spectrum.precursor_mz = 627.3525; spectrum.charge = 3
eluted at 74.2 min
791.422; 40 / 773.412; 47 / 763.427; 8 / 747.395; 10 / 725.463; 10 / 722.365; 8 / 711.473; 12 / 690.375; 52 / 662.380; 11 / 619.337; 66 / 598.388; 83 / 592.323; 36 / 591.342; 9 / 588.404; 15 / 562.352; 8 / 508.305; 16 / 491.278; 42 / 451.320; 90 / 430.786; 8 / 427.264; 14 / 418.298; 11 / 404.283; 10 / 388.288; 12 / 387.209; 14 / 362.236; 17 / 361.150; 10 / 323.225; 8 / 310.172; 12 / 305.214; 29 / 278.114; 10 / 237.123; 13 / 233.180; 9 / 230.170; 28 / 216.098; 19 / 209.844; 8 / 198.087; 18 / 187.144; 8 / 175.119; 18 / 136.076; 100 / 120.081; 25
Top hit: [+304.2071]-GEQATYNTLFK[+304.2071]
Match probability: 99%
Also possible: none found
PTMs: a TMTpro tag on the N-terminus and a TMTpro tag on K11
Monoisotopic mass: 1879.0337 Da
Precursor error: +1.1 ppm
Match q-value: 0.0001
Order not fixed by the main ion series: Y6-T8
Peak assignments:
* 451.320 = y1
* 598.388 = y2
* 711.473 = y3
* 362.236 = b1
* 491.278 = b2
* 619.337 = b3
* 690.375 = b4
* 791.422 = b5
* 773.412 = b5-H2O
* 591.342 = a3
* 662.380 = a4
* 763.427 = a5
* 198.087 = int(NT-H2O)
* 216.098 = int(NT)
* 278.114 = int(YN)
* 120.081 = immonium F
* 136.076 = immonium Y
* 305.214 = cleaved tag

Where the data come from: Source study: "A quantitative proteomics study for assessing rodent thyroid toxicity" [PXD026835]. Organism: Rattus norvegicus. Recorded for this sample: strain: Wistar (RjHan:WI), male; material: liver; fraction: 2. Digestion was done with trypsin. How were the spectra acquired? On Q Exactive HF, using HCD.